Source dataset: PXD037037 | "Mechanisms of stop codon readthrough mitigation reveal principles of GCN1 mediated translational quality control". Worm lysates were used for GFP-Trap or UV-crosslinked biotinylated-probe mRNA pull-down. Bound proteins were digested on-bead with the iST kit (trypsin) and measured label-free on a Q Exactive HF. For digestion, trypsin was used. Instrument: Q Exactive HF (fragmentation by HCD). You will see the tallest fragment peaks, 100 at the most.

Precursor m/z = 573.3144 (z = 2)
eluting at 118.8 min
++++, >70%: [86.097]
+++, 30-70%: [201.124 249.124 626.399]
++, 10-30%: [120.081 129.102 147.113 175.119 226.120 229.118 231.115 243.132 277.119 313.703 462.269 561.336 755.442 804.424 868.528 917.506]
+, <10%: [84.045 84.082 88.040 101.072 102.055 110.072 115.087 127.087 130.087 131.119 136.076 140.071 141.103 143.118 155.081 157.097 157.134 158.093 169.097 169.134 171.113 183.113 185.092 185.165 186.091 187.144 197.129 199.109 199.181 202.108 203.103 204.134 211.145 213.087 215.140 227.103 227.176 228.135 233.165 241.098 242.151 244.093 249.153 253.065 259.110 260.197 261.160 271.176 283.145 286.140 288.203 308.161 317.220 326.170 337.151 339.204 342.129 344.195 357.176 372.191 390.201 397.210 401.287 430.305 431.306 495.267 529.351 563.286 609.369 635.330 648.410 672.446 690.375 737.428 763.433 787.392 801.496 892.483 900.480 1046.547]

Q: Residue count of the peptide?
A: The peptide is 10 residues long.

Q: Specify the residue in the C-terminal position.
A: Arginine (R)

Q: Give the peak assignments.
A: 84.045 (imm E-H2O); 86.097 (imm L/I); 88.040 (a1); 102.055 (imm E); 158.093 (y1-NH3); 175.119 (y1); 201.124 (a2); 229.118 (b2); 271.176 (y2-NH3); 288.203 (y2); 357.176 (LNE internal); 462.269 (y4); 561.336 (y5); 690.375 (y6); 787.392 (y7-NH3); 804.424 (y7); 900.480 (y8-NH3); 917.506 (y8)

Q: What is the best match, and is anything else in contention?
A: DILNEVSSIR
Assignment confidence: almost certain, 99%